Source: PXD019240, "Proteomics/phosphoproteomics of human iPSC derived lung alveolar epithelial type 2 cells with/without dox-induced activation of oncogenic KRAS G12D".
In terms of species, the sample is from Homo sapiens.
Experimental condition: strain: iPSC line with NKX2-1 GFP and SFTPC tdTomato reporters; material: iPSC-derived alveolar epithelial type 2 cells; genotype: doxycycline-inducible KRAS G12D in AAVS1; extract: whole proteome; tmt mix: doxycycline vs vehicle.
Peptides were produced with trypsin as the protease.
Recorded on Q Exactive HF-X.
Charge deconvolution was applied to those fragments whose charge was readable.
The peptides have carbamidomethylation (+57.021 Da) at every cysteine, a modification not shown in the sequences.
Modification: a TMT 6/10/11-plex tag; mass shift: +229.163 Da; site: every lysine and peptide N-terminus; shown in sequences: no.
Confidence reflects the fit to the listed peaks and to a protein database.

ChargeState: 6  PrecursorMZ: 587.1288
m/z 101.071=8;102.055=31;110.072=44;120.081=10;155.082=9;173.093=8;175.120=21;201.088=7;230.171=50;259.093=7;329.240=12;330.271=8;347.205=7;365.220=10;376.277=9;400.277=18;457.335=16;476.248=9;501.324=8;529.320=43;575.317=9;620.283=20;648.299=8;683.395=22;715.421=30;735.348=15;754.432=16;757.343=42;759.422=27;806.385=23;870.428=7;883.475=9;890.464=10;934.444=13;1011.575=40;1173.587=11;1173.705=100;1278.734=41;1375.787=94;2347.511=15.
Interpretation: VAEPGAEATSSTGEESGSEHPPAVPMHNKR [90%]
Calculated monoisotopic mass: 3516.7309 Da
Protein's organism: Homo sapiens
Residues whose order the peaks leave open: P4-G5, A8-H20, P22-V24, P25-K29
Annotation: 102.06 E immonium, 110.07 H immonium, 155.08 int(PG), 173.09 int(AT), 175.12 y1, 201.09 int(AE), 230.17 whole tag, 259.09 int(EE), 329.24 b1, 365.22 int(PPAV), 400.28 b2, 501.32 a3, 529.32 b3, 683.40 b5, 754.43 b6, 883.48 b7, 1011.58 y6, 1278.73 y9, 1375.79 y10